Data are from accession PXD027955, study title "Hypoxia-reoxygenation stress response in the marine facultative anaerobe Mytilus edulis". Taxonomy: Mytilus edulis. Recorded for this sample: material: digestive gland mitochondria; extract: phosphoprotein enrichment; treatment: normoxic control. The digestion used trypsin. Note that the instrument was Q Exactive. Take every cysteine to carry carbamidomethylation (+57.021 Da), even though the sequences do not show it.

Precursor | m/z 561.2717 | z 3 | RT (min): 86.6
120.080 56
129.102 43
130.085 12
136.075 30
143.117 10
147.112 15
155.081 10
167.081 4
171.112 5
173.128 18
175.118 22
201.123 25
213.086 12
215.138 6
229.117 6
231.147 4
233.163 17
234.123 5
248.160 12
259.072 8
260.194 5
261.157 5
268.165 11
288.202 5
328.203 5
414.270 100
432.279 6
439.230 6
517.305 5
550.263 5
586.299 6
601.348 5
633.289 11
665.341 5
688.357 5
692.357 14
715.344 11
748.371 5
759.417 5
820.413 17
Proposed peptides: {"KYFFEM(ox)GAYDPGLK": "very high, 99%"}
Modifications: oxidation on M6
Calculated mass: 1680.7858 Da
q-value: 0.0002
Precursor neutral mass: 1680.793 Da
Order taken from the database: K1-F3, G7-A8, Y9-D10, P11-G12
Labelled peaks:
y1 147.112
y2 260.194
y4 414.270
y6 692.357
y8 820.413
b3 439.230
b4 586.299
b5 715.344
y1-H2O 129.102
y1-NH3 130.085
internal GL-CO 143.117
internal PG 155.081
internal GL 171.112
internal DP 213.086
internal PGL 268.165
F immonium 120.080
Y immonium 136.075